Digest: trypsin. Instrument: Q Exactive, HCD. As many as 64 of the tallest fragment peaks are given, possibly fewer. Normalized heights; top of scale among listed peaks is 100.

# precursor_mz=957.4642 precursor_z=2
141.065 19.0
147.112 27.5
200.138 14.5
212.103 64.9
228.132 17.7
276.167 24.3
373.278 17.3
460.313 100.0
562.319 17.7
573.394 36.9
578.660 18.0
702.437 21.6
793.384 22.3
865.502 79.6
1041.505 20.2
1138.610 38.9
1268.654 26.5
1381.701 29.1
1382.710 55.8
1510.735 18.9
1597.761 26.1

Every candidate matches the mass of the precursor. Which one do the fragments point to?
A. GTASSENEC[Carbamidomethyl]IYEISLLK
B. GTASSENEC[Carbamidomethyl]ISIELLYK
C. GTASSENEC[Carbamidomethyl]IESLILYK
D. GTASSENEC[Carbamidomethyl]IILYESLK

Answer: A, GTASSENEC[Carbamidomethyl]IYEISLLK. Ion matches (b and y): 10 for A, 6 for B, 6 for C and 6 for D.

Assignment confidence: confident, 99%
Ions assigned:
b2-H2O 141.07
y1 147.11
b3-H2O 212.10
y3 373.28
y4 460.31
y5 573.39
y6 702.44
y7 865.50
y9 1138.61
y11 1381.70
y12 1510.74
y13 1597.76